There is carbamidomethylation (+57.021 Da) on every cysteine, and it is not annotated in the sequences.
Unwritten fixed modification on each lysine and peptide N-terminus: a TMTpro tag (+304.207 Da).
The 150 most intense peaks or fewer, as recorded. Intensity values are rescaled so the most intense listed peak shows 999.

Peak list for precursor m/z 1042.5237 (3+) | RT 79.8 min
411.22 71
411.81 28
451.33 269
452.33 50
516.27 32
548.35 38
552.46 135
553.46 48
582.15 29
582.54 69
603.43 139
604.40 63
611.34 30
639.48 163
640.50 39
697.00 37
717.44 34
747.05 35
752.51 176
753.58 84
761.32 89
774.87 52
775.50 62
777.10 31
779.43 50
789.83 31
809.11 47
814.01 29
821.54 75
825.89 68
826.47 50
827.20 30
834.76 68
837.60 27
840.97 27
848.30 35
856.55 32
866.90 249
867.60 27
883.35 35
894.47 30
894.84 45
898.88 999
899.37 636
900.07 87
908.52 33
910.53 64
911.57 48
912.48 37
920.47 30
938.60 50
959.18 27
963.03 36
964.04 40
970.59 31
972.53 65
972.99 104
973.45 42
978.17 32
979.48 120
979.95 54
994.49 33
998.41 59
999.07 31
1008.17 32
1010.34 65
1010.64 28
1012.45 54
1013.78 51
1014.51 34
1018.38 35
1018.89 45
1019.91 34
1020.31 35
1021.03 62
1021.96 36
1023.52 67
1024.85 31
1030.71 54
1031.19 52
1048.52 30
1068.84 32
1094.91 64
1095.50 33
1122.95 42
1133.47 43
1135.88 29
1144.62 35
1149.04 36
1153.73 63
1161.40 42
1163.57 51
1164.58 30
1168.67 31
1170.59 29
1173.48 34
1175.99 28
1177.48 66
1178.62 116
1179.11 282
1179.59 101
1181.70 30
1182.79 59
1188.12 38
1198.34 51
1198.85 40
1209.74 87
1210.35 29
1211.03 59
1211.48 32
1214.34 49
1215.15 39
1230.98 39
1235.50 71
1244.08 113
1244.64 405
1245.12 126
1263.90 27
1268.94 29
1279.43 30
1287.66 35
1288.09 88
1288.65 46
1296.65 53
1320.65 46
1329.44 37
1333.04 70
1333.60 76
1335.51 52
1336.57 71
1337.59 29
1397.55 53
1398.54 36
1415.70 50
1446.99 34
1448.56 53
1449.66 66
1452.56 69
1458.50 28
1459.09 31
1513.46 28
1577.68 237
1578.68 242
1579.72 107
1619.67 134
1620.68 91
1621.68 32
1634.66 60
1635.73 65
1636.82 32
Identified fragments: 451.33 (y1 +K); 552.46 (y2 +T); 639.48 (y3 +S); 752.51 (y4 +L); 938.60 (y6 +SV); 548.35 (b2 +NE); 920.47 (b5 +ENE); 1048.52 (b6 +Q); 1163.57 (b7 +D); 1335.51 (b9 +GD); 1577.68 (b11 +LE); 1634.66 (b12 +G); 1244.08 (b20 2+); 1288.09 (b21 2+ +S); 1178.62 (b19-H2O 2+); 452.33 (y1 13C); 553.46 (y2 13C); 640.50 (y3 13C); 753.58 (y4 13C); 1164.58 (b7 13C); 1578.68 (b11 13C); 1635.73 (b12 13C)
Rank 1: NEENEQDGDLEGPVIDESVLSTK
Probability correct: 0.99
Modified residues: only the fixed ones
Mass error: -1.7 ppm
Bond coverage: 12 of 22
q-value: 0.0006
Protein match: Terminal uridylyltransferase 7 (TUT7, Q5VYS8)
Species: Homo sapiens
Stretches of unproven order: N1-E2, E3-E5, G8-D9, L10-E11, P13-E17, S18-V19

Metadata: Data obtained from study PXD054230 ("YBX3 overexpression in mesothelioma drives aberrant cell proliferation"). The sample is from Homo sapiens. OOPS (AGPC phase partition) interfaces and inputs solubilised in RapiGest, reduced, alkylated, trypsin digested, TMTpro labelled, high-pH reverse-phase fractionated; nano-LC C18 on Orbitrap Eclipse, DDA with TMT MS2/MS3. The sample: material: cultured cells; mixed conditions: mesothelioma patient-derived cell lines 7T, 8T, 13T and healthy primary control cells. The peptides result from digestion with trypsin. The data were collected using CID fragmentation. The fragment scans are low resolution (about ±0.5 m/z).